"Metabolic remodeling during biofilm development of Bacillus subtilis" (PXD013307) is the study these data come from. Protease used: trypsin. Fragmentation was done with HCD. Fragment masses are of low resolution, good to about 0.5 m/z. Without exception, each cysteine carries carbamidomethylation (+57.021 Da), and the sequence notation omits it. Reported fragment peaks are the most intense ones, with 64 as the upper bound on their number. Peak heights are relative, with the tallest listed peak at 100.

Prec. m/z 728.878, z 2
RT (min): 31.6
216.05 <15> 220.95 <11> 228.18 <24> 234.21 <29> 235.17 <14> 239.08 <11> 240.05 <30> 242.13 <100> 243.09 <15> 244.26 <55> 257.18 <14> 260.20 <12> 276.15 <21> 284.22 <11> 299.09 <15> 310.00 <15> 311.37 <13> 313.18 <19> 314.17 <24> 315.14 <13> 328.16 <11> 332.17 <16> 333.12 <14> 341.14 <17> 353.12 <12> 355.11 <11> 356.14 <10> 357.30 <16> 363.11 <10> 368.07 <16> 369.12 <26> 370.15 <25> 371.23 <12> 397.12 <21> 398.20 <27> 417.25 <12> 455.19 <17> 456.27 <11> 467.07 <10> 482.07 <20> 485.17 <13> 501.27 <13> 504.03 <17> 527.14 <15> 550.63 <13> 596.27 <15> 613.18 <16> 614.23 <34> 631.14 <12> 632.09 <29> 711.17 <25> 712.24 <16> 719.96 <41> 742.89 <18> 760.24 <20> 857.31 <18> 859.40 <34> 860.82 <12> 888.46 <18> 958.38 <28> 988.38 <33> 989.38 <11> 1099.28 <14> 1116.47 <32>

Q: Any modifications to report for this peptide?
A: No modifications to list.

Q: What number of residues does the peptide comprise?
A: Its length is 13 residues.

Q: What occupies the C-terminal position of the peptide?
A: Lysine [K].

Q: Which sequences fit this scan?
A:
1. VAAVQMEDQQLPK (confidence 99%)

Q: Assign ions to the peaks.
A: 242.13 [b3] | 244.26 [y2] | 313.18 [a4] | 341.14 [b4] | 357.30 [y3] | 485.17 [y4] | 596.27 [y5-NH3] | 613.18 [y5] | 719.96 [parent-H2O^2] | 857.31 [y7] | 988.38 [y8] | 989.38 [y8 isotope] | 1116.47 [y9]